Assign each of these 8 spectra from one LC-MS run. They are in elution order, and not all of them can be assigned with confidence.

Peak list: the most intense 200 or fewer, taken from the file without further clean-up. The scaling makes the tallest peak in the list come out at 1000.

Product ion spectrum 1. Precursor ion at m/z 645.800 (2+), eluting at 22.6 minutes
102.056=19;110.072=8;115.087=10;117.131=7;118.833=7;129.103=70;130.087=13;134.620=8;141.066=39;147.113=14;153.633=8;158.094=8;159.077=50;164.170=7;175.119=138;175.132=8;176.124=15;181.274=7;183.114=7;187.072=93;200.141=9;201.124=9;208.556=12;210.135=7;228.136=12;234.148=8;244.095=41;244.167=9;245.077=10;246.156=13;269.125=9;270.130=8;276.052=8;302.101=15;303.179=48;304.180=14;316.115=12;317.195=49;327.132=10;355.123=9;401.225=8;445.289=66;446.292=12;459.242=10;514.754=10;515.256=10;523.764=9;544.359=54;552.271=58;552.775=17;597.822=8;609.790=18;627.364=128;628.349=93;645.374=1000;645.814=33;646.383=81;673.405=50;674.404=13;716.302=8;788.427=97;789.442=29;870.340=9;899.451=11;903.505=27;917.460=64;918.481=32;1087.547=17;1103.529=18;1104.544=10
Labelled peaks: 175.119 -> y1 +R, 246.156 -> y2 +A, 317.195 -> y3 +A, 445.289 -> y4 +K, 544.359 -> y5 +V, 673.405 -> y6 +E, 788.427 -> y7 +D, 917.460 -> y8 +E, 459.242 -> y8(2+), 523.764 -> y9(2+) +E, 1103.529 -> y10 +G, 552.271 -> y10(2+), 609.790 -> y11(2+) +D, 187.072 -> b2 +AD, 244.095 -> b3 +G, 158.094 -> y1-NH3, 899.451 -> y8-H2O, 514.754 -> y9-H2O(2+), 355.123 -> b4-H2O, 159.077 -> a2, 200.141 -> int. KA, 245.077 -> int. ED, 302.101 -> int. DGE, 316.115 -> int. GEE, 102.056 -> Imm-E, 176.124 -> y1 iso1, 446.292 -> y4 iso1, 515.256 -> y9-H2O(2+) iso1, 552.775 -> y10(2+) iso1, 674.404 -> y6 iso1
Suggested sequence: ADGEEDEVKAAR as its M+1 isotope
Confidence: 99%
Could also be: none found

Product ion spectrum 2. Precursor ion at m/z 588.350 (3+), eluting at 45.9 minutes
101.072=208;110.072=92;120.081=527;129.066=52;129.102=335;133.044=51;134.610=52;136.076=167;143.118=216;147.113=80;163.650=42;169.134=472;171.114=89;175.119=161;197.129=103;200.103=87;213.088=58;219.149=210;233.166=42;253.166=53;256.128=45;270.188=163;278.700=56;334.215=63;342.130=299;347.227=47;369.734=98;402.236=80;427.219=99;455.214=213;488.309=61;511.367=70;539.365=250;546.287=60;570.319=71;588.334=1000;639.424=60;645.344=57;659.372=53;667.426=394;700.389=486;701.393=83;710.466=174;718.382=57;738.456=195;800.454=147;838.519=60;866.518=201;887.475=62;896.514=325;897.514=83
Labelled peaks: 147.113 -> y1 +K, 488.309 -> y4 +EIV, 700.389 -> y6 +PD, 896.514 -> y8 +PV, 270.188 -> b2 +IR, 539.365 -> b5 +VGL, 667.426 -> b6 +Q, 334.215 -> b6(2+), 738.456 -> b7 +A, 369.734 -> b7(2+), 866.518 -> b8 +Q, 129.102 -> y1-H2O, 253.166 -> b2-NH3, 511.367 -> a5, 639.424 -> a6, 710.466 -> a7, 838.519 -> a8, 342.130 -> int. PDE, 455.214 -> int. PDEI, 101.072 -> Imm-Q, 701.393 -> y6 iso1, 897.514 -> y8 iso1
Suggested sequence: IRVGLQAQPVPDEIVK as its M+1 isotope
Confidence: 99%
Could also be: none found

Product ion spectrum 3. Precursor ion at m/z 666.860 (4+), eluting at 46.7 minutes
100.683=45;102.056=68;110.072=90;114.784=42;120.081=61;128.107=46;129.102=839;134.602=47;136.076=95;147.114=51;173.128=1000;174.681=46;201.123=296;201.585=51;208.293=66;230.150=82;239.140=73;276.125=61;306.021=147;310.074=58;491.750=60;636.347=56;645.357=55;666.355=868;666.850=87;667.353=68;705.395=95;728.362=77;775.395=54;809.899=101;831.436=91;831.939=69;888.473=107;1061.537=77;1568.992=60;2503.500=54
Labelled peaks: 147.114 -> y1 +K, 705.395 -> y6, 1061.537 -> y9 +PC(+57.02)V, 831.436 -> y14(2+), 201.123 -> b2 +SL, 775.395 -> b7, 888.473 -> b8 +L, 129.102 -> y1-H2O, 173.128 -> a2, 666.355 -> p(4+), 230.150 -> int. TK, 102.056 -> Imm-E, 831.939 -> y14(2+) iso1
Suggested sequence: SLEETSKLIIEETKPC(+57.02)VPVSM(+15.99)KK as its M+2 isotope
Confidence: 75%
Could also be: SLEETSKLIIEETKPC(+57.02)VP(+15.99)VSMKK as its M+2 isotope (10%)
The doubt is over which residue is modified.

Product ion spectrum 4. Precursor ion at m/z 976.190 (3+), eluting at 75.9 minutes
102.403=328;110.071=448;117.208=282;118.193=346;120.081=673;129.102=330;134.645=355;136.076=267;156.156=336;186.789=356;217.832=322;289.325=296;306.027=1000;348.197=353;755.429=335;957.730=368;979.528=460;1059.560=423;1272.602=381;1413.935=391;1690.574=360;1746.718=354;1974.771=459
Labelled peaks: 755.429 -> y6, 979.528 -> y8 +SH, 348.197 -> b3 +VTF, 1059.560 -> b9, 110.071 -> Imm-H, 120.081 -> Imm-F, 136.076 -> Imm-Y
Suggested sequence: VTFLALHNYLGLTNELFSHEIQPLR as its M+1 isotope
Confidence: 35%
Could also be: VTFLALHNYLGLTN(+0.98)ELFSHEIQPLR (20%)
The extra dalton could be deamidation or an isotope peak.

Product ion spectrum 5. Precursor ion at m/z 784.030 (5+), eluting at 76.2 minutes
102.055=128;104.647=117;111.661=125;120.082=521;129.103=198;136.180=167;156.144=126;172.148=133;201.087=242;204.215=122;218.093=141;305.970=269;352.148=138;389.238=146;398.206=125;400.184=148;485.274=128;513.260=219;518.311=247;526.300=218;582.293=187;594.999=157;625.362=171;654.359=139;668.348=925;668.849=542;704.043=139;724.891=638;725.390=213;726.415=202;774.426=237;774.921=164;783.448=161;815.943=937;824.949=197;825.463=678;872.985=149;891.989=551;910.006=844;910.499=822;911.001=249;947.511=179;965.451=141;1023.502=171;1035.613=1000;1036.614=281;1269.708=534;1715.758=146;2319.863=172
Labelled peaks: 389.238 -> y3 +LEK, 526.300 -> y4 +H, 625.362 -> y5 +V, 726.415 -> y6 +T, 1035.613 -> y9 +PLV, 518.311 -> y9(2+), 1269.708 -> y11 +SF, 891.989 -> y16(2+), 594.999 -> y16(3+), 668.348 -> b12(2+), 724.891 -> b13(2+) +I, 774.426 -> b14(2+) +V, 824.949 -> b15(2+) +T, 910.006 -> b17(2+) +LG, 129.103 -> y1-H2O, 947.511 -> y17-H2O(2+), 815.943 -> b15-H2O(2+), 872.985 -> b16-NH3(2+), 201.087 -> int. EA, 102.055 -> Imm-E, 120.082 -> Imm-F, 668.849 -> b12(2+) iso1, 725.390 -> b13(2+) iso1, 774.921 -> b14(2+) iso1, 1036.614 -> y9 iso1
Suggested sequence: GEIETVKQLHEAIVTLGLAEPSTN(+0.98)ISFPLVTVHLEK as its M+2 isotope
Confidence: 90%
Could also be: none found

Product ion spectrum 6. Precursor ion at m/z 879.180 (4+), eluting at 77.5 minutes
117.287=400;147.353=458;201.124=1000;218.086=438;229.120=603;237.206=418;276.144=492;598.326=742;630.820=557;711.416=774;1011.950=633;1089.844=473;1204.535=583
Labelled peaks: 1204.535 -> y10, 1011.950 -> y18(2+), 229.120 -> b2 +DL, 598.326 -> b5 +VNR, 711.416 -> b6 +L, 630.820 -> b13-H2O(2+), 201.124 -> a2
Suggested sequence: DLVNRLPGGN(+0.98)GPSVLSDETMAAIC(+57.02)C(+57.02)ALHEVTSK as its M+1 isotope
Confidence: 35%
Could also be: DLVNRLPGGNGPSVLSDETMAAIC(+57.02)C(+57.02)ALHEVTSK as its M+2 isotope (25%)
The extra dalton could be deamidation or an isotope peak.

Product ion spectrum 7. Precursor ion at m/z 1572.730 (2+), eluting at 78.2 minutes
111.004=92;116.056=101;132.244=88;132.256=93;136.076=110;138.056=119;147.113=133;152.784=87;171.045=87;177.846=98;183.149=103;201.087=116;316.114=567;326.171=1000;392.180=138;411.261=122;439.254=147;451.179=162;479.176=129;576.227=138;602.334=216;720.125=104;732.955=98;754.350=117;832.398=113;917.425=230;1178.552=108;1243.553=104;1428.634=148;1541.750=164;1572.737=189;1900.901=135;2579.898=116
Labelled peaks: 147.113 -> y1 +K, 832.398 -> y7, 1541.750 -> y13, 1900.901 -> y16 +LMD, 201.087 -> b2 +AE, 316.114 -> b3 +D, 479.176 -> b4 +Y, 576.227 -> b5 +P, 917.425 -> b8 +IDL, 1243.553 -> b10 +YY, 451.179 -> a4, 326.171 -> int. PID, 392.180 -> int. DLY, 439.254 -> int. PIDL, 136.076 -> Imm-Y
Suggested sequence: AEDYPIDLYYLMDLSYSMKDDLENVK as its M+1 isotope
Confidence: 90%
Could also be: none found

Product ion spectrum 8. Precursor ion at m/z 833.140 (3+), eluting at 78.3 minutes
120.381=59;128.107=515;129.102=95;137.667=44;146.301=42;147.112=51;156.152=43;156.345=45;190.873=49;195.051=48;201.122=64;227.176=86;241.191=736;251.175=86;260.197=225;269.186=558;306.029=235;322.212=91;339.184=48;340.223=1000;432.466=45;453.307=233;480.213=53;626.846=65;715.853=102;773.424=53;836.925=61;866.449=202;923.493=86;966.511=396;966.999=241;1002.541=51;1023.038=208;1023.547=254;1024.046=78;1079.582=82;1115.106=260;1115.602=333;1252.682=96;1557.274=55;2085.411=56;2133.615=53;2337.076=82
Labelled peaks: 147.112 -> y1 +K, 260.197 -> y2 +L, 1002.541 -> y9, 1252.682 -> y11 +HI, 626.846 -> y11(2+), 773.424 -> y14(2+) +VGH, 866.449 -> y16(2+) +GE, 966.511 -> y18(2+) +SL, 1023.038 -> y19(2+) +L, 1079.582 -> y20(2+) +L, 1115.106 -> y21(2+) +A, 269.186 -> b2 +(+42.01)-LL, 340.223 -> b3 +A, 453.307 -> b4 +L, 129.102 -> y1-H2O, 251.175 -> b2-H2O, 322.212 -> b3-H2O, 128.107 -> a1, 241.191 -> a2, 201.122 -> int. LS, 227.176 -> int. LL, 1023.547 -> y19(2+) iso1, 1024.046 -> y19(2+) iso2, 1115.602 -> y21(2+) iso1
Suggested sequence: (+42.01)-LLALLSLGEVGHHIDLSGQLELK
Confidence: 35%
Could also be: none found

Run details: Species of origin: Homo sapiens. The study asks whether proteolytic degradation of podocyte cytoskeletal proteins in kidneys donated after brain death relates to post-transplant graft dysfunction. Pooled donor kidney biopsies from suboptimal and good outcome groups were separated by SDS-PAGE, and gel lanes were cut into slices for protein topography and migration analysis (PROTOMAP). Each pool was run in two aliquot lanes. Recorded for this sample: run type: fraction series; material: kidney cortex biopsy, pooled; fraction: gel slice 06. The protein sample was treated with trypsin for digestion. The instrument used was Q Exactive HF.